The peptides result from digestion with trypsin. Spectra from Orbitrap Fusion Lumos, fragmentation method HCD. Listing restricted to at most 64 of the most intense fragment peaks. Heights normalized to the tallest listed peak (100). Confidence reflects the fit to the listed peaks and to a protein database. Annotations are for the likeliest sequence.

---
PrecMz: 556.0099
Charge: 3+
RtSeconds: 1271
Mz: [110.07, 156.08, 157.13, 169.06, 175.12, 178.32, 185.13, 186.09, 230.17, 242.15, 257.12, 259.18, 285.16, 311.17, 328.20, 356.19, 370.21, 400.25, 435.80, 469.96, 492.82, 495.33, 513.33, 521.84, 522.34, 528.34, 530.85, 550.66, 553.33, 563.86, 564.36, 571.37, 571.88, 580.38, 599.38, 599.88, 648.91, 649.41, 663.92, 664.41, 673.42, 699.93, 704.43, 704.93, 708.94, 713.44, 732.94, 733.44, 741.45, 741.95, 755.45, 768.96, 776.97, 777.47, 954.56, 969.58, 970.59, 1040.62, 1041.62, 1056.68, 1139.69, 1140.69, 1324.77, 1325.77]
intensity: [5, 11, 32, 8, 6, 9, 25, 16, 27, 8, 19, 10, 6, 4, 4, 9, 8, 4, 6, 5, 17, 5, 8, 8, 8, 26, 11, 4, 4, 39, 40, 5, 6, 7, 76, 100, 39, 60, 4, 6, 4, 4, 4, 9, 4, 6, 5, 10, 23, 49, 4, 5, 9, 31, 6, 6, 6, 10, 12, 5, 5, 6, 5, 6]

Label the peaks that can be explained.
110.07 imm H; 156.08 y(1); 157.13 a(2); 185.13 b(2); 230.17 cleaved tag; 242.15 b(3); 257.12 internal AGQ; 285.16 internal GQV; 356.19 internal AGQV; 370.21 b(4); 435.80 y(3)²⁺; 492.82 y(4)²⁺; 495.33 y(2)-H2O; 513.33 y(2); 528.34 y(5)²⁺; 563.86 y(6)²⁺; 564.36 y(6)²⁺ M+1; 599.38 y(7)²⁺; 599.88 y(7)²⁺ M+1; 648.91 y(8)²⁺; 649.41 y(8)²⁺ M+1; 704.43 y(9)-NH3²⁺; 732.94 y(10)-NH3²⁺; 741.45 y(10)²⁺; 776.97 y(11)²⁺

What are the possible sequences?
IAGQVAAANK[TMT6plex]K[TMT6plex]H (firm, 99%)